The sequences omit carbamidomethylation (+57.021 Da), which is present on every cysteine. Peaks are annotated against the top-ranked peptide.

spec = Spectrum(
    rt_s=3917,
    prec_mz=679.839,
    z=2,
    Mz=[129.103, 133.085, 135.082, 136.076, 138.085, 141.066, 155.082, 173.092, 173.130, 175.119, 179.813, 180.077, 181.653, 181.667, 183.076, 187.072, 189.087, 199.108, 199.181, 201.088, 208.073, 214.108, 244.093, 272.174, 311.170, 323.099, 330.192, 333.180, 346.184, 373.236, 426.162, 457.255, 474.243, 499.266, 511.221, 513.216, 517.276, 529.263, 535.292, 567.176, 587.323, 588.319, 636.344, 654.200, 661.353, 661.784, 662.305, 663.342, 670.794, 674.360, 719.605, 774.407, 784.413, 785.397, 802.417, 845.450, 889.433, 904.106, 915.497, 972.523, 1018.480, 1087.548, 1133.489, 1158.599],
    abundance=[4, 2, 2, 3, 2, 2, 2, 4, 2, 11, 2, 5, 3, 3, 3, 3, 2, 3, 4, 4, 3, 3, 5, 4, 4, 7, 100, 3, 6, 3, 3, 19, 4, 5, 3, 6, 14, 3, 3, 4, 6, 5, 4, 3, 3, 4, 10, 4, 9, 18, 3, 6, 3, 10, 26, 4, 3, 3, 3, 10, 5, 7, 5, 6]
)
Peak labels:
- a(2)+, 173.092
- y(1)+, 175.119
- b(2)-H2O+, 183.076
- b(2)+, 201.088
- internal ADG, 244.093
- y(3)+, 346.184
- b(5)-H2O+, 426.162
- y(4)+, 474.243
- y(5)+, 587.323
- y(6)+, 674.360
- y(7)-H2O+, 784.413
- y(7)-NH3+, 785.397
- y(7)+, 802.417
- y(8)+, 915.497
- y(9)+, 972.523
- y(10)+, 1087.548
- y(11)+, 1158.599
Candidate: EAADGIQSLQGNR
Chance of being right: 0.99
Molecular formula: C54H91N19O22 | Bond coverage: 10 of 12 | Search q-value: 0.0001 | Organism: Mycobacterium tuberculosis | Measured neutral mass: 1357.663 Da | Order not shown by the fragments: E1-A2, G11-N12

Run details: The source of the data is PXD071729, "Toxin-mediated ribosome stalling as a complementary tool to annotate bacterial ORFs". The sample under study is from Mycobacterium tuberculosis H37Rv. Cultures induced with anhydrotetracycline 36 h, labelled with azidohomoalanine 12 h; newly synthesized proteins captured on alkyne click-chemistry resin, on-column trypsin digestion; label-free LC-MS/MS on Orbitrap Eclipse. Digestion of the proteins employed trypsin. Instrument for these spectra: Orbitrap Eclipse.